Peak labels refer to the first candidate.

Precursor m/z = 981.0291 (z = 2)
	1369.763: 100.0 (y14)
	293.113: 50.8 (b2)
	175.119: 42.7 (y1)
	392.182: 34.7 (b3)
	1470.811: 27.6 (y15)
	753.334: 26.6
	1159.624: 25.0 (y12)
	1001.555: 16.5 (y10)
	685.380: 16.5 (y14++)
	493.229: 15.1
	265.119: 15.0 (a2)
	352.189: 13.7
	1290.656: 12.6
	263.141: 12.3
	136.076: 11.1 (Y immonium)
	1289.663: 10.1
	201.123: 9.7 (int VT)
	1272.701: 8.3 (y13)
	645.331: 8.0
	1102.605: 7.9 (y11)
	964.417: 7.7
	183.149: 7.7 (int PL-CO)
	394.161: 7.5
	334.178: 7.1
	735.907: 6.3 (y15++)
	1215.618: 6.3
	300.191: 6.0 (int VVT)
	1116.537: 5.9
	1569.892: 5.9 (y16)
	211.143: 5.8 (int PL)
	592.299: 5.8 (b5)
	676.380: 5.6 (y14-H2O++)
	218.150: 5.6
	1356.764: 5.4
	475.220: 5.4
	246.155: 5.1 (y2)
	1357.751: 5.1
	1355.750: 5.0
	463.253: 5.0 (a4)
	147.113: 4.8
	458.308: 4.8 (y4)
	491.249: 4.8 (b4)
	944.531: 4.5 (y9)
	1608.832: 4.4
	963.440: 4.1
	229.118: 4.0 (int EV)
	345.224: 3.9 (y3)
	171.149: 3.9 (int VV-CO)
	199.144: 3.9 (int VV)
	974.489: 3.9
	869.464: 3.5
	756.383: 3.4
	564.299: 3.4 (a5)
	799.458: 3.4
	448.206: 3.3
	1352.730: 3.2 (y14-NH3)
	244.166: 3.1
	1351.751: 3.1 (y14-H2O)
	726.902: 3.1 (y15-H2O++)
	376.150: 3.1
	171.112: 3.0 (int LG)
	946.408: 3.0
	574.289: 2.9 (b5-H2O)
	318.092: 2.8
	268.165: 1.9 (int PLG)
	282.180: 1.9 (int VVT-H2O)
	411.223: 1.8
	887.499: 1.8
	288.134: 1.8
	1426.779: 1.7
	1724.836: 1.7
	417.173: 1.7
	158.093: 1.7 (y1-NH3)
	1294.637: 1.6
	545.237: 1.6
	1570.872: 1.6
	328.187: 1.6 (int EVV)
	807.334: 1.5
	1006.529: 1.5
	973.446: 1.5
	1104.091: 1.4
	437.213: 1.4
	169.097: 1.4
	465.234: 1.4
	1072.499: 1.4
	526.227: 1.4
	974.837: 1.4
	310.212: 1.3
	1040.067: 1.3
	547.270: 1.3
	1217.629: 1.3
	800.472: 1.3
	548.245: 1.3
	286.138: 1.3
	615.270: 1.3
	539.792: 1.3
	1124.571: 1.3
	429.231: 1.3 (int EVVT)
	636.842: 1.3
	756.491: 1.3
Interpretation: YEVVTPLGTGGMAQVLVAR
Estimated probability: 0.99
Elemental formula: C87H145N23O26S | Calculated mass: 1960.0452 Da | Precursor mass error: -0.8 ppm | Cleavages seen: 13 of 18 | Precursor neutral mass: 1960.044 Da

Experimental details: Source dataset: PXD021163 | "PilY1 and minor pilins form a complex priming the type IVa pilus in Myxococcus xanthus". The sample was sourced from Myxococcus xanthus DK 1622. The study asks how PilY1 and four minor pilins contribute to type IVa pilus extension in Myxococcus xanthus. Label-free proteomics was used on whole-cell extracts of cells grown on CTT agar and on pull-downs of tagged PilY1.3 or PilW3 against tagged GFP controls, to find interaction partners within the pilus machine. enzyme=trypsin. Which instrument? Q Exactive.